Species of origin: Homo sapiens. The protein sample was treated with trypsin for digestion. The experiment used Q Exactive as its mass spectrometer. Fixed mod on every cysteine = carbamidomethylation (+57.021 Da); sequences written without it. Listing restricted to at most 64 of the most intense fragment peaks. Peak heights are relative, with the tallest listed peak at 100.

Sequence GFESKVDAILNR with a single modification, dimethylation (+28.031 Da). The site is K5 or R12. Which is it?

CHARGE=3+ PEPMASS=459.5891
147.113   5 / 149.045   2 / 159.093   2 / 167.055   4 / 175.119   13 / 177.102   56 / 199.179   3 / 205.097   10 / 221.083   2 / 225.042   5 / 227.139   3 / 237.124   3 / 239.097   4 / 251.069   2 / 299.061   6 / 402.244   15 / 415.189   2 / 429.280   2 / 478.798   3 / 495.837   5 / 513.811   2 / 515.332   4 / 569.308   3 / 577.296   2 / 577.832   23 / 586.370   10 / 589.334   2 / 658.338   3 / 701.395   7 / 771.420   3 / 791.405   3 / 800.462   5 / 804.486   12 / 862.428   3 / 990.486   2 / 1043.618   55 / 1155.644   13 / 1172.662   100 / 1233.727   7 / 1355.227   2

The site of modification is K5; the peptide is GFESK[Dimethyl]VDAILNR. A modification at K5 accounts for y1 at 175.119, y3 at 402.244 and y5 at 586.370, whereas one at R12 does not.

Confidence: strong, 90%
Ion assignments:
  175.119 y1
  177.102 a2
  205.097 b2
  402.244 y3
  478.798 y8^2+
  515.332 y4
  577.296 b5
  577.832 y10-H2O^2+
  586.370 y5
  701.395 y6
  791.405 b7
  800.462 y7
  862.428 b8
  1043.618 y9
  1155.644 y10-NH3
  1172.662 y10